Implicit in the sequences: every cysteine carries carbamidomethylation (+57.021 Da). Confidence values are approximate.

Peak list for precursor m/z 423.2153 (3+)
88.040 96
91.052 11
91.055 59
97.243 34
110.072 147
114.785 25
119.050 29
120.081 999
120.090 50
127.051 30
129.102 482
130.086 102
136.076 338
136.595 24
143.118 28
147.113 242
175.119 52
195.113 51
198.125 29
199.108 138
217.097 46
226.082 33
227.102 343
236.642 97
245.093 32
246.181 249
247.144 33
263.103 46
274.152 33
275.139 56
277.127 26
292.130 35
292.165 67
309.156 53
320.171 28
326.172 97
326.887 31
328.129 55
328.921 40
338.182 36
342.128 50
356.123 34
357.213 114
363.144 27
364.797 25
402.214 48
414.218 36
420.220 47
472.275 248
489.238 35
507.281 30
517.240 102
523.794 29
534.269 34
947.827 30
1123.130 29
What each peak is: immonium D 88.040, immonium F 120.081, y1-H2O 129.102, y1-NH3 130.086, immonium Y 136.076, y1 147.113, int. PE-CO 199.108, int. PE 227.102, y4++ 236.642, y2 246.181, int. FD 263.103, b2-H2O 274.152, b2-NH3 275.139, int. YQ 292.130, b2 292.165, int. PEV 326.172, int. DPE 342.128, y3-H2O 357.213, b3-H2O 402.214, b3 420.220, y4 472.275, b4-NH3 517.240, b4 534.269
Hits:
  KYQNFDPEVK: 99%
Modifications: none
Explained intensity: 76%
Bond coverage: 6 of 9

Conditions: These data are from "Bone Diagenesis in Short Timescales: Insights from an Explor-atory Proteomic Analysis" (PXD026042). Derived from Rattus rattus. Bone decalcified in 10% formic acid; the insoluble pellet was extracted with guanidine hydrochloride, buffer-exchanged, reduced, alkylated, trypsin-digested and C18-desalted; nanoLC-MS/MS on a Q Exactive Plus with a top-10 DDA method. Peptides were generated by digestion with trypsin.